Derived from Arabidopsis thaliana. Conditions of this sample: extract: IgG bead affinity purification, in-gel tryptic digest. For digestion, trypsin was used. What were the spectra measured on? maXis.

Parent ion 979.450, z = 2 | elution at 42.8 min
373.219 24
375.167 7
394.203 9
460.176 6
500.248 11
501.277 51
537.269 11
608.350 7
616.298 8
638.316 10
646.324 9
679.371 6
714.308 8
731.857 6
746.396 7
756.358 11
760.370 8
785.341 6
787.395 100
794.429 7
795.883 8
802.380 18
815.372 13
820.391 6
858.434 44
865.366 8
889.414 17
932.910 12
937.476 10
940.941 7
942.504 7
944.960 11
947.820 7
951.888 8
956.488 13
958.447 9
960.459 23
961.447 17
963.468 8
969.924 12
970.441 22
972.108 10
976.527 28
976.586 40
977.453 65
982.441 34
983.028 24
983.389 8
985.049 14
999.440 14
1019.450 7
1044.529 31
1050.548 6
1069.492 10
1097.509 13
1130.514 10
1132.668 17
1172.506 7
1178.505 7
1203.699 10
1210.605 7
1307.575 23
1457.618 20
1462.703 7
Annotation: 373.22 is y3 | 501.28 is y4 | 616.30 is y5 | 802.38 is y6 | 889.41 is y7 | 960.46 is y8 | 1097.51 is y9 | 1210.61 is y10 | 1069.49 is b9 | 1457.62 is b12 | 970.44 is parent-H2O^2
Peptide: MMINEELHASWDQPTR (high)
Formula: C83H128N24O27S2; Calculated mass: 1956.8822 Da; Matched intensity: 21%; Observed mass: 1956.885 Da; Residues whose order the peaks leave open: M1-E6, P14-R16